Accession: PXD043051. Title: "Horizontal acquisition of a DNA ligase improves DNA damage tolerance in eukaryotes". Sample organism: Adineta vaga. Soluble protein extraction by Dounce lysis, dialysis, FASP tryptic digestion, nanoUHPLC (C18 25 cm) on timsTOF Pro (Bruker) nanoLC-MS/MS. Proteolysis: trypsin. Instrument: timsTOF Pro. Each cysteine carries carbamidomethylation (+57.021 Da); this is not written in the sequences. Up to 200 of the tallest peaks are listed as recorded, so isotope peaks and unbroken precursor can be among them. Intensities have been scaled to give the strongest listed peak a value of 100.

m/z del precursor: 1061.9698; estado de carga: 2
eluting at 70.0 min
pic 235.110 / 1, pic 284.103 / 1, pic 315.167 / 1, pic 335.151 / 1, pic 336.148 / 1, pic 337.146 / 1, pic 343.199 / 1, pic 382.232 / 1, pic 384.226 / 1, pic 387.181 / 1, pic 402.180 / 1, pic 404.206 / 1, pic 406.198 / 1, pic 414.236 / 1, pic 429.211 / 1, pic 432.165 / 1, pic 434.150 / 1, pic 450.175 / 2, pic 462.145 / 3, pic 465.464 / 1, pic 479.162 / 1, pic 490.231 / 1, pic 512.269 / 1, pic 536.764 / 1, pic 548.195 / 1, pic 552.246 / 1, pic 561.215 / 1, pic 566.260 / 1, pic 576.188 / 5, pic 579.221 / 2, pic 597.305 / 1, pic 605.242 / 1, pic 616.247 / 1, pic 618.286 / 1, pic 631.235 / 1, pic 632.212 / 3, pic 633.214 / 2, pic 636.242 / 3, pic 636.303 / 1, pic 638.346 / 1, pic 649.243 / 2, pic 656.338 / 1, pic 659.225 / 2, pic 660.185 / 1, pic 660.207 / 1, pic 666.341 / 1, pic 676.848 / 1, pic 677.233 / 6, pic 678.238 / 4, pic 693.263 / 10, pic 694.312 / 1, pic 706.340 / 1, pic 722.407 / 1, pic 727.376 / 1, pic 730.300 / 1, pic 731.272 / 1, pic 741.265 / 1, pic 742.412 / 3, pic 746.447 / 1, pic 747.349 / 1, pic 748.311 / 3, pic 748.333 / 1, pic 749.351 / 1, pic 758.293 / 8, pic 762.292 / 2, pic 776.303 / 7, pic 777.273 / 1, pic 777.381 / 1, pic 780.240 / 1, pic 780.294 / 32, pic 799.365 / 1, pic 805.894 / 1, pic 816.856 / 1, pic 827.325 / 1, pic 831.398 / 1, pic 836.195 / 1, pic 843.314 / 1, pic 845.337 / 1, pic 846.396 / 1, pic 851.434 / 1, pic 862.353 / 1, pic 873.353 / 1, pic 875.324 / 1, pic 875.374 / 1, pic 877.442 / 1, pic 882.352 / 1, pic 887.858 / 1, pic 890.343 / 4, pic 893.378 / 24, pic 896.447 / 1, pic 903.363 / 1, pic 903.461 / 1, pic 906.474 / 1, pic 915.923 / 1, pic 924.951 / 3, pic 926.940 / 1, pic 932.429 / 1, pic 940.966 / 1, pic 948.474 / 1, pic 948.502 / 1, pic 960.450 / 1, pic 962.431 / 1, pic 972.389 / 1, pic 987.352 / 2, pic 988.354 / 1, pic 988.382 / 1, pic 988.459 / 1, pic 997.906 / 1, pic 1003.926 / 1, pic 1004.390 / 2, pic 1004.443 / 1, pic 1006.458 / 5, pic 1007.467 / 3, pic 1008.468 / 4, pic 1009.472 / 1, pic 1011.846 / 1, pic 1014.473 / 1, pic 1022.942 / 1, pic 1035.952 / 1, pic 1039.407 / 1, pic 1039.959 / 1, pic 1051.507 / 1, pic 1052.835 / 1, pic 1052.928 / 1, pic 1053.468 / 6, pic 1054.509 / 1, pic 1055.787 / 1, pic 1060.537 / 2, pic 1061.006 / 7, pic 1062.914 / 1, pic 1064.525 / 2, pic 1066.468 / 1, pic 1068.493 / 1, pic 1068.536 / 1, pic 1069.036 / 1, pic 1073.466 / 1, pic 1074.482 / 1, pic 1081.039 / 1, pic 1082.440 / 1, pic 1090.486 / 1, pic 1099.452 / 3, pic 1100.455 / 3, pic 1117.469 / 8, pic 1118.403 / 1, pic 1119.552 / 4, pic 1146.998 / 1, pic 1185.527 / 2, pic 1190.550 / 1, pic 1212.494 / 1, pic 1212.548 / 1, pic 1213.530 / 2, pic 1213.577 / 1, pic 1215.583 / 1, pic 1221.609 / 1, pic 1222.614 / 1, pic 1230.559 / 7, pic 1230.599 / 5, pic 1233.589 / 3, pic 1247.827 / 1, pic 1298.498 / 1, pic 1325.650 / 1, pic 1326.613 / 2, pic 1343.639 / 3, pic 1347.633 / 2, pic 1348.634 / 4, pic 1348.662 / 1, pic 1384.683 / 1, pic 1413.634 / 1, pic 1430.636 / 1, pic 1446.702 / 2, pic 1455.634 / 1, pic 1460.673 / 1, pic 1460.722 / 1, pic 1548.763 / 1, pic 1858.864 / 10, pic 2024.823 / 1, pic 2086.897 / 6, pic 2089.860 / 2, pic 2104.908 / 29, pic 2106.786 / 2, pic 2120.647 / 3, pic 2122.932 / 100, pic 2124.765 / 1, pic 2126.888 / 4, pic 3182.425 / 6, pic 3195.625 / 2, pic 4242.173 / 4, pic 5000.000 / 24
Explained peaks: 335.15 is y2+ +CR; 450.18 is y3+ +D; 579.22 is y4+ +E; 636.24 is y5+ +G; 693.26 is y6+ +G; 780.29 is y7+ +S; 893.38 is y8+ +I; 1006.46 is y9+ +I; 1119.55 is y10+ +L; 1233.59 is y11+ +N; 1347.63 is y12+ +N; 1446.70 is y13+ +V; 831.40 is y15++ +NT; 462.15 is b3+ +CDW; 576.19 is b4+ +N; 677.23 is b5+ +T; 776.30 is b6+ +V; 890.34 is b7+ +N; 1004.39 is b8+ +N; 1117.47 is b9+ +L; 1230.56 is b10+ +I; 1343.64 is b11+ +I; 432.17 is y3-H2O+; 561.22 is y4-H2O+; 762.29 is y7-H2O+; 875.37 is y8-H2O+; 988.46 is y9-H2O+; 1215.58 is y11-H2O+; 915.92 is y16-NH3++; 659.23 is b5-H2O+; 660.21 is b5-NH3+; 758.29 is b6-H2O+; 987.35 is b8-NH3+; 1099.45 is b9-H2O+; 1212.55 is b10-H2O+; 1213.53 is b10-NH3+; 1326.61 is b11-NH3+; 1413.63 is b12-NH3+; 434.15 is a3+; 548.20 is a4+; 649.24 is a5+; 748.31 is a6+; 862.35 is a7+; 2122.93 is precursor+; 315.17 is internal NTV; 402.18 is internal WNT; 429.21 is internal NTVN; 678.24 is b5+ 13C; 988.35 is b8-NH3+ 13C; 1007.47 is y9+ 13C; 1100.46 is b9-H2O+ 13C; 1348.63 is y12+ 13C
ID: CDWNTVNNLIISGGEDCR, probability 50%; alternatively CDWNTVNNLILSGGEDCR, probability 50%